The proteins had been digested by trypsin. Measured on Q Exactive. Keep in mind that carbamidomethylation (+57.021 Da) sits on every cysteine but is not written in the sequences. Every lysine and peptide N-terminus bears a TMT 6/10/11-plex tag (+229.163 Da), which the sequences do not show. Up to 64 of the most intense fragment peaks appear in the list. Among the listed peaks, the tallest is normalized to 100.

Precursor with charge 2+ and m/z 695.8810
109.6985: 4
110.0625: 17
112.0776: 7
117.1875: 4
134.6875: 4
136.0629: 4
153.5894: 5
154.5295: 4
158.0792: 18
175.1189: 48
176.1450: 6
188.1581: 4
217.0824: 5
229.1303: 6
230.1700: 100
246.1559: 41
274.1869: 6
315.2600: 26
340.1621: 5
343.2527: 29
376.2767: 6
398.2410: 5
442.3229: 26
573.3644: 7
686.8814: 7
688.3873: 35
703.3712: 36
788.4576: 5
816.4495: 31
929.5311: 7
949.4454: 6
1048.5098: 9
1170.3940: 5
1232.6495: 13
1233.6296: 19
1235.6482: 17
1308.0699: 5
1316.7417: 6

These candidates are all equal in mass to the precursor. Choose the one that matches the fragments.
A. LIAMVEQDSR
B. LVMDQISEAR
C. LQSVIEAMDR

B, i.e. LVMDQISEAR.

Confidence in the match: confident
Ion assignments:
y1 175.1189
internal-SE 217.0824
y2-NH3 229.1303
intact tag 230.1700
y2 246.1559
a1 315.2600
b1 343.2527
b2 442.3229
b3 573.3644
parent-H2O++ 686.8814
b4 688.3873
y6 703.3712
a5 788.4576
b5 816.4495
b6 929.5311
y8 949.4454
y9 1048.5098